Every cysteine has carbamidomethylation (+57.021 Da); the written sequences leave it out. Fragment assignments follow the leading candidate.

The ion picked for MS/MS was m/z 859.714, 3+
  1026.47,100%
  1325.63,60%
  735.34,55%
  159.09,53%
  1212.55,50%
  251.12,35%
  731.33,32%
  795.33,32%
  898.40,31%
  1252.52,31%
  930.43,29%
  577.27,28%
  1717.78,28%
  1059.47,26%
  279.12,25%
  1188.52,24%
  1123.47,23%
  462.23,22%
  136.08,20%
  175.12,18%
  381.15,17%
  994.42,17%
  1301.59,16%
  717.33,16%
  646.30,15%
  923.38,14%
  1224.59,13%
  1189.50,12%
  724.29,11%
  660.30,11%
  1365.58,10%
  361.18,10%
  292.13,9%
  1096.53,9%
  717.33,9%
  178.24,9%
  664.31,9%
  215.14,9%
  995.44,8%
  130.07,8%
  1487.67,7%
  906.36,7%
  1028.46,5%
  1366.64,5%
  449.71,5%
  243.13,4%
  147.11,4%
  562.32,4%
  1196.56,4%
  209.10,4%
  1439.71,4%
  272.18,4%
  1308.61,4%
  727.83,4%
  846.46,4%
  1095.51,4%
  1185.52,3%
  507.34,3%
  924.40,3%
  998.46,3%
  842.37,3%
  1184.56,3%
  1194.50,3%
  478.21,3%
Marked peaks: y_1 (175.12), y_3 (361.18), y_4 (462.23), y_6 (724.29), y_7 (795.33), y_8 (923.38), y_9 (994.42), y_10 (1123.47), y_11 (1252.52), y_12 (1365.58), b_2 (209.10), b_4 (381.15), b_5 (478.21), b_6 (577.27), b_7 (664.31), b_8 (735.34), b_9 (898.40), b_9++ (449.71), b_10 (1026.47), b_11 (1212.55), b_12 (1325.63), b_13++ (727.83), y_6-CH4SO (660.30), y_7-CH4SO (731.33), y_8-NH3 (906.36), y_9-CH4SO (930.43), y_10-CH4SO (1059.47), y_11-CH4SO (1188.52), y_12-CH4SO (1301.59), y_13-CH4SO (1487.67), b_7-H2O (646.30), b_8-H2O (717.33), b_12-NH3 (1308.61), a_11 (1184.56), int(LE-CO) (215.14), int(LE) (243.13), int(YQ) (292.13), imm(Y) (136.08), imm(W) (159.09)
Possible peptides:
1) HAGDPVSAYQWLEEAQAM[+15.9949]DTADR [99%]
Theoretical neutral mass: 2576.1238 Da; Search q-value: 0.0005

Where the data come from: The study covers Spodoptera frugiperda and Trichoplusia ni. Sample conditions: strain: High Five; material: cells; extract: tryptic peptides, high pH reversed-phase prefractionated; method: MaxQuant Andromeda peak list, HCD FTMS. Peptides were generated by digestion with trypsin. Fragment m/z values are singly charged equivalents where a charge could be assigned, and as recorded otherwise.